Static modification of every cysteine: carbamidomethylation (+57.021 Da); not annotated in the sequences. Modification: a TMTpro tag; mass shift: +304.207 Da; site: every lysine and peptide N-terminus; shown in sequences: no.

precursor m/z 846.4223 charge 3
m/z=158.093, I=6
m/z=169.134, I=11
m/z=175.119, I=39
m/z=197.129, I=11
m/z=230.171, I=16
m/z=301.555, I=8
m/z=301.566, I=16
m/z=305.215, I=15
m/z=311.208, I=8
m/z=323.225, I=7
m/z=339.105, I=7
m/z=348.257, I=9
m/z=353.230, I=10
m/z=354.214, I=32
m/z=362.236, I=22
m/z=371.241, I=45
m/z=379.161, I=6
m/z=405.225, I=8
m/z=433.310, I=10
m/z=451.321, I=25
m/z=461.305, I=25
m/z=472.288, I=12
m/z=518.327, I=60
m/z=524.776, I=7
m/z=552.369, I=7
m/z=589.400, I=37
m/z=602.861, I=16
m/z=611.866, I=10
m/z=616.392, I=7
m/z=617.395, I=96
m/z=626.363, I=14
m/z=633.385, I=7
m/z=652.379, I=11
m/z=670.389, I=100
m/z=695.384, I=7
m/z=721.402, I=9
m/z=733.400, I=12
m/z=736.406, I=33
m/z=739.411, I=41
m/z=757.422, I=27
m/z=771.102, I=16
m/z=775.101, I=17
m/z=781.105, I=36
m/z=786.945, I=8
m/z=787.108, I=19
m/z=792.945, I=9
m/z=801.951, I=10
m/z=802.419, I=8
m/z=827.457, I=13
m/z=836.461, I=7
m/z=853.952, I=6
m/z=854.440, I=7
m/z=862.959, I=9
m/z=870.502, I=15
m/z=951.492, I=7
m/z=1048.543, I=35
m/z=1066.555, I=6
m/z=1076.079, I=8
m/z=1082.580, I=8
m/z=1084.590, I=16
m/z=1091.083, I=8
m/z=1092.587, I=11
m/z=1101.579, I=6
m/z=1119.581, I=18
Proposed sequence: GVGVPSS[Phospho]PVRAPPDS[Phospho]PTTPVR (moderate, 80%); or GVGVPS[Phospho]SPVRAPPDS[Phospho]PTTPVR (very weak, 20%)
These differ only in where the modification sits.
From protein: Tau-tubulin kinase 1 (Ttbk1, Q6PCN3)
Location: 427-447
Taxon: Mus musculus
Peak assignments for the first candidate: 158.093 -> y1-NH3, 169.134 -> int VP-CO, 175.119 -> y1, 197.129 -> int VP, 305.215 -> cleaved tag, 353.230 -> y3-H2O, 354.214 -> y3-NH3, 362.236 -> b1, 371.241 -> y3, 433.310 -> a2, 461.305 -> b2, 472.288 -> y4, 518.327 -> b3, 524.776 -> y10-H3PO4 2+, 589.400 -> a4, 611.866 -> b10-H3PO4 2+, 617.395 -> b4, 652.379 -> y6-H2O, 670.389 -> y6, 736.406 -> y14-H3PO4 2+, 739.411 -> y7-H3PO4, 801.951 -> b14-H3PO4 2+, 854.440 -> y8-H3PO4, 870.502 -> b7-H3PO4, 951.492 -> y9-H3PO4, 1048.543 -> y10-H3PO4, 1119.581 -> y11-H3PO4

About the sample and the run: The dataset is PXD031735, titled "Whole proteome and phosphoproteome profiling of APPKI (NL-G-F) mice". Sample source (organism): Mus musculus. Conditions of this sample: material: brain. The enzyme used for digestion was trypsin. Which instrument and fragmentation? Q Exactive HF and HCD.